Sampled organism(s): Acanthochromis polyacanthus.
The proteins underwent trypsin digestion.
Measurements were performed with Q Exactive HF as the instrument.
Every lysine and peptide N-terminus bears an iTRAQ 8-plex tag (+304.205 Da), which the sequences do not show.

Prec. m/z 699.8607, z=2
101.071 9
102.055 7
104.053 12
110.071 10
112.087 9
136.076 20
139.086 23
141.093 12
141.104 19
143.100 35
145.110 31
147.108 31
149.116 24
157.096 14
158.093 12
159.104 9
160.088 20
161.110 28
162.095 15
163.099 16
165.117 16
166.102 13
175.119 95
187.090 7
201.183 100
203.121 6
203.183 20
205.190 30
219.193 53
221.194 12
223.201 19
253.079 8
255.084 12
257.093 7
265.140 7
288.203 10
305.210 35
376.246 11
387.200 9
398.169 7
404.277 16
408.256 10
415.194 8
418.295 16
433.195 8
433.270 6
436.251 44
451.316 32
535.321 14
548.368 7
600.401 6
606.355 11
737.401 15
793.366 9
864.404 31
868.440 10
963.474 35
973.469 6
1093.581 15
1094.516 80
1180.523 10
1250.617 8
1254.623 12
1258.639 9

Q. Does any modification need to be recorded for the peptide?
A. No reportable modification.

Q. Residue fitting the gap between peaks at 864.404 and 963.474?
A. Observed 99.070, residue mass 99.068, matched to valine (V).

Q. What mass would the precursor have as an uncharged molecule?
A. Subtract 1.00728 from the m/z and multiply the result by 2: 1397.707 Da.

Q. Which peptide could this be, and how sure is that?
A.
  MVAMMVQER (99%)

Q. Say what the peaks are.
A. {"101.071": "Imm-Q", "102.055": "Imm-E", "104.053": "Imm-M", "112.087": "Imm-R-17", "158.093": "y1-17", "175.119": "y1", "305.210": "intact tag", "408.256": "a1", "415.194": "y3-17", "433.195": "internal VAMM", "436.251": "b1", "535.321": "b2", "606.355": "b3", "737.401": "b4", "793.366": "y6", "864.404": "y7", "868.440": "b5", "963.474": "y8"}

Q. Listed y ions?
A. y1, y6, y7 and y8.

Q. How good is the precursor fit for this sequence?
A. The mass error is -4.8 ppm, as the calculated m/z is 699.8641.